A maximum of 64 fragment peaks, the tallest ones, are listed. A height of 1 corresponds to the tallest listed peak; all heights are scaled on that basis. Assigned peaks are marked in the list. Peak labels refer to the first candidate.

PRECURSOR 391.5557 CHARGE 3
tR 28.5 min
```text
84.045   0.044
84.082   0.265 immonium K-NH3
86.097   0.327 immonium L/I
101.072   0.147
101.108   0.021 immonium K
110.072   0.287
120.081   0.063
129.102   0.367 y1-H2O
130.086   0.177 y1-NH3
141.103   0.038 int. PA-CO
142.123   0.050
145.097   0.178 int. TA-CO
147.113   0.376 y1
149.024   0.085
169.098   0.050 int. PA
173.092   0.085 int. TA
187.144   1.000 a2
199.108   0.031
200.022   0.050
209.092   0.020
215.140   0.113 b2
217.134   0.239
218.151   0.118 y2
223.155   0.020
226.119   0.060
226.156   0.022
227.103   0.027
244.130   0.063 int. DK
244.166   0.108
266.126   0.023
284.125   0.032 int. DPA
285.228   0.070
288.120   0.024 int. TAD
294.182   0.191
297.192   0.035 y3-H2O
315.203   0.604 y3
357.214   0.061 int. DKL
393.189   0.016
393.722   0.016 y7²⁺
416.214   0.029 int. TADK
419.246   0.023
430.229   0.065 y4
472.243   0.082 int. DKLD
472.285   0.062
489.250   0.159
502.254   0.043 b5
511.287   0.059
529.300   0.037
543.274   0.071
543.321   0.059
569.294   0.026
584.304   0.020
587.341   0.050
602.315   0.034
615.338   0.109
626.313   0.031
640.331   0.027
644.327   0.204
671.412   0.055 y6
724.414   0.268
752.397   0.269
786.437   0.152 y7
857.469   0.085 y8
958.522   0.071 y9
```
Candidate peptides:
1. TLTADKLDPAK, probability 0.99
Chemical formula: C51H89N13O18
Precursor error: +0.4 ppm
Explained intensity: 60%
Measured neutral mass: 1171.645 Da
Order not fixed by the main ion series: T1-L2, K6-L7

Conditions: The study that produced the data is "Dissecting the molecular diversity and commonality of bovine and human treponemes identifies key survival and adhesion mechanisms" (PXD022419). Recorded for this sample: organism: Treponema phagedenis; material: cell pellet. Digestion of the proteins employed trypsin. Which instrument? Q Exactive.